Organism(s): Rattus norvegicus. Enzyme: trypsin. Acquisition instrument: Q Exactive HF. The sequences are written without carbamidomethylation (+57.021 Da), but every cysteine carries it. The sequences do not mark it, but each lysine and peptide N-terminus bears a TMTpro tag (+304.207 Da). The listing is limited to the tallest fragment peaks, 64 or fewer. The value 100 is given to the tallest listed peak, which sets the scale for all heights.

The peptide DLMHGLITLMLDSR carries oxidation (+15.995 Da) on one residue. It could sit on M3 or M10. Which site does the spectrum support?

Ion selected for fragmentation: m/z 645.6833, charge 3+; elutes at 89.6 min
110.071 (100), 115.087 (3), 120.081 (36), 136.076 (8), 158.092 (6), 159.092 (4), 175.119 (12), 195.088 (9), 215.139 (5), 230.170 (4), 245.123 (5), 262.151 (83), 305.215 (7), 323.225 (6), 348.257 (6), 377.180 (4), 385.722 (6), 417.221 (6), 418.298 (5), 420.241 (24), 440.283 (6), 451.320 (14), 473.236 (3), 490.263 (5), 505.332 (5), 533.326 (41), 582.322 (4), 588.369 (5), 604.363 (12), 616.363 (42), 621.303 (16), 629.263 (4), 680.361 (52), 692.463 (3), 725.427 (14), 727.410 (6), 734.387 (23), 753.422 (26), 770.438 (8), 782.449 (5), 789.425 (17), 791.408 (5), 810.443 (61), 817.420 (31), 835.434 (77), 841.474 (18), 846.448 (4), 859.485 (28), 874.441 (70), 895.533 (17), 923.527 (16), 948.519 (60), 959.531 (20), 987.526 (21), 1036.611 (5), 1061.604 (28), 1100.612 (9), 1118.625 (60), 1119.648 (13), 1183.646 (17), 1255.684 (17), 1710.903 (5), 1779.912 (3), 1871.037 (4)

The residue carrying it is M3: DLM(ox)HGLITLMLDSR. On the basis of y7 at 835.434, b5 at 874.441 and y10 at 1118.625, the site that fits is M3, not M10.

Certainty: 0.99
Peaks accounted for: 110.071 = immonium H; 158.092 = y1-NH3; 175.119 = y1; 195.088 = int. HG; 215.139 = int. IT; 245.123 = y2-NH3; 262.151 = y2; 305.215 = cleaved tag; 377.180 = y3; 420.241 = b1; 473.236 = y4-NH3; 490.263 = y4; 505.332 = a2; 533.326 = b2; 616.363 = b3-CH4SO; 621.303 = y5; 680.361 = b3; 734.387 = y6; 753.422 = b4-CH4SO; 789.425 = a4; 810.443 = b5-CH4SO; 817.420 = b4; 835.434 = y7; 846.448 = a5; 874.441 = b5; 923.527 = b6-CH4SO; 948.519 = y8; 959.531 = a6; 987.526 = b6; 1036.611 = b7-CH4SO; 1061.604 = y9; 1100.612 = b7; 1118.625 = y10; 1183.646 = b8-H2O; 1255.684 = y11